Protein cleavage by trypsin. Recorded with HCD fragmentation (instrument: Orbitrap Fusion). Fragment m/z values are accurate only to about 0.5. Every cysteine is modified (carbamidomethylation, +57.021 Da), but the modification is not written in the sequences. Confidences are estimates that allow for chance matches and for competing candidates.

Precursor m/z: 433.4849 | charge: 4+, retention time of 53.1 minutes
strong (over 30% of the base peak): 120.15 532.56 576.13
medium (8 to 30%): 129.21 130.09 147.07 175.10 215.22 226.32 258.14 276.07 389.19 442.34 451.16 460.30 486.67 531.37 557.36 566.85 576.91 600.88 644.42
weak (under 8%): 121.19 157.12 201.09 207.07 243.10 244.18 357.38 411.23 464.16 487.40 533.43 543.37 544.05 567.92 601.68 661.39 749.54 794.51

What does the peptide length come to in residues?
It has 16 residues.

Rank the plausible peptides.
KDDTALKAEIDAALEK 99%

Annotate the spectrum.
y_1 at 147.07, y_2 at 276.07, y_3 at 389.19, b_6 at 644.42, b_9²⁺ at 486.67, b_10²⁺ at 543.37, y_1-H2O at 129.21, y_2-H2O at 258.14, y_4-H2O or b_4-H2O at 442.34, y_4 or b_4 at 460.30, y_5 or b_5 at 531.37, b_11²⁺ or y_11²⁺ at 600.88

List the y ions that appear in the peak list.
y1, y2 and y3.

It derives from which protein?
Methanol oxidation system protein MoxJ (moxJ, A0AAX3WCM5), residues 264 to 279 (shared; other genes: 2).

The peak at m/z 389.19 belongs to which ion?
Identity of m/z 389.19: y_3 - the last 3 residues (LEK), charge 1+.

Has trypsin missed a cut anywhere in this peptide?
Cleavage did not occur after K1 and K7; the total is 2.